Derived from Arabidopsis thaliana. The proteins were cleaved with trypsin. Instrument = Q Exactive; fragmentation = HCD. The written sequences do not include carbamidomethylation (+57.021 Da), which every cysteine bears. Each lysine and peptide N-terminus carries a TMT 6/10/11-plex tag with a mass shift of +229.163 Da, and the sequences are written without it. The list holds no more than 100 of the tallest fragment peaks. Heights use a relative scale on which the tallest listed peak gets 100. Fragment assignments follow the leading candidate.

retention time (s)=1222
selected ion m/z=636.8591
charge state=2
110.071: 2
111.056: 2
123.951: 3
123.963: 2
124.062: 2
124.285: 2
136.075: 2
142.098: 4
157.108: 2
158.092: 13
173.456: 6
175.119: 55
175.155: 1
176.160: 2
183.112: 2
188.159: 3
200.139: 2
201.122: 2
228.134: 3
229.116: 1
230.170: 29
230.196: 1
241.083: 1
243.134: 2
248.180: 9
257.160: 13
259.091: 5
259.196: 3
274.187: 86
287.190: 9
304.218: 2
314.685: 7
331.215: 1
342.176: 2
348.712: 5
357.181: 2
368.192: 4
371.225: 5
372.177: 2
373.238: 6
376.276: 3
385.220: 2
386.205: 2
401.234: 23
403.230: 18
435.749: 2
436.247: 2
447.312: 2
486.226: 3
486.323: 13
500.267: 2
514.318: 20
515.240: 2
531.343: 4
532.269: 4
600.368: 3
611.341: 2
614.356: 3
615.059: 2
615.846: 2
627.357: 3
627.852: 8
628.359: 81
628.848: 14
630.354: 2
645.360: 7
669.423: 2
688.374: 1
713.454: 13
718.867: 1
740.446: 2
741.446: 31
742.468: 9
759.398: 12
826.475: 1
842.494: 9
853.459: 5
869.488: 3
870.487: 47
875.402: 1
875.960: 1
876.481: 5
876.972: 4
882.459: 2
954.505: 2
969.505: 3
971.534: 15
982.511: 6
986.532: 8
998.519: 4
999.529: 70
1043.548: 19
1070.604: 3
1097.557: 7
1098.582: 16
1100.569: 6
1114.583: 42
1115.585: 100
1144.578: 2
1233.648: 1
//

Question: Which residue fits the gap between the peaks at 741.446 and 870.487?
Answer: The spacing of 129.041 matches glutamate (E), whose residue mass is 129.043.

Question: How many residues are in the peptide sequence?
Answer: 9 amino acid residues.

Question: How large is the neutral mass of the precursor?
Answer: The m/z less the proton mass (1.00728), all multiplied by 2, is 1271.704 Da.

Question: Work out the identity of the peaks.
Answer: [(175.119, "y1"), (274.187, "y2"), (403.230, "y3"), (532.269, "y4"), (645.360, "y5"), (759.398, "y6"), (986.532, "y8"), (287.190, "b1"), (401.234, "b2"), (514.318, "b3"), (628.359, "b4"), (741.446, "b5"), (870.487, "b6"), (999.529, "b7"), (157.108, "y1-H2O"), (158.092, "y1-NH3"), (257.160, "y2-NH3"), (385.220, "y3-H2O"), (386.205, "y3-NH3"), (515.240, "y4-NH3"), (969.505, "y8-NH3"), (611.341, "b4-NH3"), (853.459, "b6-NH3"), (982.511, "b7-NH3"), (259.196, "a1"), (373.238, "a2"), (486.323, "a3"), (600.368, "a4"), (713.454, "a5"), (842.494, "a6"), (971.534, "a7"), (627.852, "parent-H2O²⁺"), (200.139, "int NI-CO"), (201.122, "int EV-CO"), (228.134, "int NI"), (229.116, "int EV"), (241.083, "int EE-H2O"), (243.134, "int IE"), (259.091, "int EE"), (342.176, "int NIN"), (372.177, "int IEE"), (230.170, "cleaved tag")]

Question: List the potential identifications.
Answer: GNINIEEVR
Confidence: 0.99

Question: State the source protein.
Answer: Glycine dehydrogenase (decarboxylating) 1, mitochondrial (GLDP1, Q94B78), residues 694 to 702 (other genes whose proteins hold it: 2).

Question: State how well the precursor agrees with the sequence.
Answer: theoretical_mz=636.8591; error=0.0 ppm.